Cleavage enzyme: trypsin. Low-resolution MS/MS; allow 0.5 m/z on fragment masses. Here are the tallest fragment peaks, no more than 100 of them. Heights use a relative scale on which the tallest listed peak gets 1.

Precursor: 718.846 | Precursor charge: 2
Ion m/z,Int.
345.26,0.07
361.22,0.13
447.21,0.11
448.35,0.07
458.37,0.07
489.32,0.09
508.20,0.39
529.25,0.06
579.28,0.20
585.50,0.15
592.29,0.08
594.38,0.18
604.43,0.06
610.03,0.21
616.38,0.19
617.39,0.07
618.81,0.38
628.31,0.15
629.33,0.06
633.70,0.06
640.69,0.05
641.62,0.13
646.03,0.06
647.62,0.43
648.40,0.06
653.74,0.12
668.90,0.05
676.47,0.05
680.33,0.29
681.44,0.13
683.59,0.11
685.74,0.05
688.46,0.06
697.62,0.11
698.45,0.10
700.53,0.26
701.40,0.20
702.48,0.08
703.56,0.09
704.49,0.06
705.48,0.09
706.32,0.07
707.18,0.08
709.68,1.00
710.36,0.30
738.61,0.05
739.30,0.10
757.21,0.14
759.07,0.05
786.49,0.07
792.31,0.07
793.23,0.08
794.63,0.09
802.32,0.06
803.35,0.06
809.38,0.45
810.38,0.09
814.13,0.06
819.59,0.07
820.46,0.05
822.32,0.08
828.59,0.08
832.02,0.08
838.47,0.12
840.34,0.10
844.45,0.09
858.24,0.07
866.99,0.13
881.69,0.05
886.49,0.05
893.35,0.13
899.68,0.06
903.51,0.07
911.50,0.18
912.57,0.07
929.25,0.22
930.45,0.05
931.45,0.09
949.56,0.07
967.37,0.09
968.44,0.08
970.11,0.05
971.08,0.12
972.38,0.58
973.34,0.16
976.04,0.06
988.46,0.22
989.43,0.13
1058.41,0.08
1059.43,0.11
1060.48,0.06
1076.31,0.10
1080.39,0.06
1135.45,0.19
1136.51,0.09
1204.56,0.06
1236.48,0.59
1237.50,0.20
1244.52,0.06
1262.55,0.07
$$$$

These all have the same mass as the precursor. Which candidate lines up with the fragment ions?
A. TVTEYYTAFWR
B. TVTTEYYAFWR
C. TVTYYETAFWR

TVTYYETAFWR, candidate C. Matched b and y ions: 13 for A, 10 for B and 15 for C.

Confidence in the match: 99%
Fragment matches: 361.22 (y2); 447.21 (b4-18); 508.20 (y3); 579.28 (y4); 618.81 (y9^2); 628.31 (b5); 629.33 (b5 isotope); 680.33 (y5); 681.44 (y5 isotope); 709.68 (parent-18^2); 739.30 (b6-18); 757.21 (b6); 792.31 (y6-17); 809.38 (y6); 810.38 (y6 isotope); 840.34 (b7-18); 858.24 (b7); 929.25 (b8); 930.45 (b8 isotope); 972.38 (y7); 973.34 (y7 isotope); 1058.41 (b9-18); 1076.31 (b9); 1135.45 (y8); 1136.51 (y8 isotope); 1236.48 (y9); 1237.50 (y9 isotope); 1244.52 (b10-18); 1262.55 (b10)